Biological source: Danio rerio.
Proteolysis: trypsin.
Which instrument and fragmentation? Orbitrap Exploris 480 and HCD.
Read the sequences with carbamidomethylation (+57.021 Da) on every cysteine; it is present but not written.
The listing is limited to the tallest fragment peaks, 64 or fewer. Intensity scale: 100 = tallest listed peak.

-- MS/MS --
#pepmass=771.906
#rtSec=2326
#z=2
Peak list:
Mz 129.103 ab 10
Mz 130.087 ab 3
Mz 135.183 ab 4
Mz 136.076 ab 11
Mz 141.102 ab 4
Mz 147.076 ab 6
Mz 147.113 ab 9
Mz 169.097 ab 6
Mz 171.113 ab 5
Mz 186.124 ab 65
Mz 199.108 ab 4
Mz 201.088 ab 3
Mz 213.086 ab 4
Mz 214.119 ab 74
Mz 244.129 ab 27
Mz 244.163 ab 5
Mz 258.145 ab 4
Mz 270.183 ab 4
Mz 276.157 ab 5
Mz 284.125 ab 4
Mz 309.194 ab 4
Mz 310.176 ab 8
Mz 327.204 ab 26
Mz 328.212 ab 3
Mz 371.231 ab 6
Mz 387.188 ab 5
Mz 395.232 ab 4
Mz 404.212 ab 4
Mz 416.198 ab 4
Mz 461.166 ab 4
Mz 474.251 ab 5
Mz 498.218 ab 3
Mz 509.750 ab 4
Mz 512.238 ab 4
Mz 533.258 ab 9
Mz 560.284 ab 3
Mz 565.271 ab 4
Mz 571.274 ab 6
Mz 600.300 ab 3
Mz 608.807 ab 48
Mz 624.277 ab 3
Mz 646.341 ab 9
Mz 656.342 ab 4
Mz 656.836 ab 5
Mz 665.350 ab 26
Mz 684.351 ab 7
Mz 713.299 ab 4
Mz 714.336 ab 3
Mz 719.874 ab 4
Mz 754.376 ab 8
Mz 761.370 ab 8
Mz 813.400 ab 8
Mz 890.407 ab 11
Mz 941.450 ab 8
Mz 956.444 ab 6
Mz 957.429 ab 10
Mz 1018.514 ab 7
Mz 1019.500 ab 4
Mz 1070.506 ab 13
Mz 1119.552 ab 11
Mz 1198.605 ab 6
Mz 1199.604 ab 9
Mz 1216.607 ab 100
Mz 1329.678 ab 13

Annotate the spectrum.
147.113 (y1 +K); 276.157 (y2 +E); 404.212 (y3 +Q); 533.258 (y4 +E); 646.341 (y5 +I); 761.370 (y6 +D); 890.407 (y7 +E); 1018.514 (y8 +K); 509.750 (y8++); 1119.552 (y9 +T); 560.284 (y9++); 1216.607 (y10 +P); 608.807 (y10++); 1329.678 (y11 +L); 665.350 (y11++); 214.119 (b2 +NV); 327.204 (b3 +L); 129.103 (y1-H2O); 130.087 (y1-NH3); 258.145 (y2-H2O); 387.188 (y3-NH3); 1198.605 (y10-H2O); 600.300 (y10-NH3++); 656.342 (y11-H2O++); 656.836 (y11-NH3++); 309.194 (b3-H2O); 310.176 (b3-NH3); 186.124 (a2); 171.113 (internal-PT-CO); 199.108 (internal-PT); 571.274 (internal-PTKED)

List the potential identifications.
{"NVLPTKEDIEQEK": 0.99}

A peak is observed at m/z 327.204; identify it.
The annotation at m/z 327.204 is b3, which stands for the first 3 residues (NVL), charge 1+.

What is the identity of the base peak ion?
Peak at m/z 1216.607, assigned y10: the last 10 residues (PTKEDIEQEK), charge 1+.